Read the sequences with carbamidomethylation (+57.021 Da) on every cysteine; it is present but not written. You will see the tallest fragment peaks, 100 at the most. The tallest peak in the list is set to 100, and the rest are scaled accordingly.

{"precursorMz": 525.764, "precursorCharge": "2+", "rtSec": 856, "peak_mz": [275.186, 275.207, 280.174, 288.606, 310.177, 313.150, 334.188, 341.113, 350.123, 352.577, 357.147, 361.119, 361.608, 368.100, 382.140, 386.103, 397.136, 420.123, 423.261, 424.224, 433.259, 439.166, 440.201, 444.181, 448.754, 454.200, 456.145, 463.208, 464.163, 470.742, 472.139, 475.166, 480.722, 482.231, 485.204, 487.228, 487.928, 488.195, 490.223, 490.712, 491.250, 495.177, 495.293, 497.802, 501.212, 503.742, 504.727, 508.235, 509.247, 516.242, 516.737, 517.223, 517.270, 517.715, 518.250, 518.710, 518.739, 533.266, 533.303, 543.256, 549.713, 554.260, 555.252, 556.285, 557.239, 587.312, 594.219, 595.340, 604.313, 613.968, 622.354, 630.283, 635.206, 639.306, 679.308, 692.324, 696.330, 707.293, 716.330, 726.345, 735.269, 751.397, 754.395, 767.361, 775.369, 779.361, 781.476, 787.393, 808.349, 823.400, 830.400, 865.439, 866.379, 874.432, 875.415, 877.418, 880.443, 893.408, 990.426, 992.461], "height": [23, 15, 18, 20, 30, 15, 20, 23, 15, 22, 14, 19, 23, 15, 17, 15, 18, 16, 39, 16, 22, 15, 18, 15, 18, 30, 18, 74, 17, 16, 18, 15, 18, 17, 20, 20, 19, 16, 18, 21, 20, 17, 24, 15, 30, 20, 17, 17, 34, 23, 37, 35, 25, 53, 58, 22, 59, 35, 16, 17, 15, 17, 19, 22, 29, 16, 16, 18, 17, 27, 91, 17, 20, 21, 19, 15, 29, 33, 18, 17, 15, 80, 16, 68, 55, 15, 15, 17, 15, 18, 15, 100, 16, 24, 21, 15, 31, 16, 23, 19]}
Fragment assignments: 310.177 is y2, 423.261 is y3, 424.224 is y7-H2O++, 557.239 is b5, 622.354 is y5, 751.397 is y6, 865.439 is y7
Rank 1: ANNEQALYK
Confidence: secure
Mods: none | Matched intensity: 16% | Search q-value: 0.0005 | Precursor neutral mass: 1049.513 Da

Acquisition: Species: Flavobacterium sp. F52. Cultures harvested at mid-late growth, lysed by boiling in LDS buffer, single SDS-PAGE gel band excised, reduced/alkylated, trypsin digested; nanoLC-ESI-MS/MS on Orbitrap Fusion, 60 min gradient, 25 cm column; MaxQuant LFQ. Sample details: material: whole cells; medium: minimal A medium with glucose. The peptides result from digestion with trypsin. The instrument used was Orbitrap Fusion.